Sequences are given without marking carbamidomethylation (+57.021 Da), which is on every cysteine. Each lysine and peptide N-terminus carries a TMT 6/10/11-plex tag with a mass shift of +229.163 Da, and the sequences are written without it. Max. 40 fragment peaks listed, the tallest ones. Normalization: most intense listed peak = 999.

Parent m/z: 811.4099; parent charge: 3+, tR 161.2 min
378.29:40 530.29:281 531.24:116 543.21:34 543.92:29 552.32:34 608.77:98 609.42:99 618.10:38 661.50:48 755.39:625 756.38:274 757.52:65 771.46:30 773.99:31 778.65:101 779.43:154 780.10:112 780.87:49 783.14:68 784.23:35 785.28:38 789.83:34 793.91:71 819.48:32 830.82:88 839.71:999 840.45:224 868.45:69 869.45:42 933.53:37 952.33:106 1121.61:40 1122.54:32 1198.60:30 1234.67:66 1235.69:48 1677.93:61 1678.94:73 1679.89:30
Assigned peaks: y6++ (378.29), y4+ (530.29), y4+ M+1 (531.24), b9-H2O++ (608.77), b9++ (618.10), b10++ (661.50), y6+ (755.39), y6+ M+1 (756.38), b12-H2O++ (773.99), b12++ (783.14), b5+ (819.48), b13-H2O++ or b13-NH3++ (830.82), b13++ (839.71), y7+ (868.45), y7+ M+1 (869.45), b6+ (933.53), b15++ (952.33), b8+ (1121.61), b8+ M+1 (1122.54), y10+ (1198.60), b9+ (1234.67), b9+ M+1 (1235.69), b13+ (1677.93), b13+ M+1 (1678.94)
Best hit: EAFLENSTLSDQLPQPEER
Confidence: 90%
Calculated mass: 2431.2070 Da
Intensity explained: 75%
Protein match: Nesprin-2 (Syne2, Q6ZWQ0)
Residues whose order the peaks leave open: E1-E5, S7-T8, D11-Q12, P14-Q15, P16-R19

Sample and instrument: The sample was sourced from Mus musculus. Whole eyes minus lens; reduction, alkylation, ethanol-chloroform precipitation, trypsin digestion, TMT11 labelling, pooled, high-pH reversed-phase fractionation into 12 fractions, SPS-MS3 on Orbitrap Fusion Lumos. Digestion: trypsin. These are CID spectra acquired on Orbitrap Fusion Lumos. Expect fragment mass errors of up to 0.5 m/z.